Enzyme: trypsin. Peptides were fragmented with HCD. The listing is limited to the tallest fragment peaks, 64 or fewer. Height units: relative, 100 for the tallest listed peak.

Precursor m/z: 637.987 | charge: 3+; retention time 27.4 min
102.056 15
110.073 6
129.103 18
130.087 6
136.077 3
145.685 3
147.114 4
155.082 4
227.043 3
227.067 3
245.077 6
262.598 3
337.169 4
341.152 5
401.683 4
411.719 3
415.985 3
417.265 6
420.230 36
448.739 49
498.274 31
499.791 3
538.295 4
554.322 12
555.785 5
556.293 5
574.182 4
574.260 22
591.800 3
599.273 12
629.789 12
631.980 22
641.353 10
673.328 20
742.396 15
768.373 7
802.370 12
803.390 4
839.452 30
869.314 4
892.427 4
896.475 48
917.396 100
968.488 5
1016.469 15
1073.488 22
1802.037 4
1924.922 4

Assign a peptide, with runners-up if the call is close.
RSNSEVEDVGPTSHNRK (confident, 99%)

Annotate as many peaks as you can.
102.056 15 immonium E
110.073 6 immonium H
129.103 18 y1-H2O
130.087 6 y1-NH3
136.077 3 ?
145.685 3 ?
147.114 4 y1
155.082 4 int. GP
227.043 3 ?
227.067 3 int. ED-H2O
245.077 6 int. ED
262.598 3 ?
337.169 4 b6++
341.152 5 b3-NH3
401.683 4 b7++
411.719 3 y7-NH3++
415.985 3 ?
417.265 6 y3
420.230 36 y7++
448.739 49 y8++
498.274 31 y9++
499.791 3 ?
538.295 4 ?
554.322 12 y4
555.785 5 y10++
556.293 5 ?
574.182 4 ?
574.260 22 b5
591.800 3 ?
599.273 12 ?
629.789 12 ?
631.980 22 p-H2O+++
641.353 10 y5
673.328 20 b6
742.396 15 y6
768.373 7 ?
802.370 12 b7
803.390 4 ?
839.452 30 y7
869.314 4 ?
892.427 4 ?
896.475 48 y8
917.396 100 b8
968.488 5 ?
1016.469 15 b9
1073.488 22 b10
1802.037 4 ?
1924.922 4 ?

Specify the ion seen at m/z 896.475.
The signal at m/z 896.475 corresponds to y8, namely the last 8 residues (GPTSHNRK), charge 1+.

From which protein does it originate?
Probable ATP-dependent RNA helicase DDX10 (DDX10, Q13206), residues 828 to 844.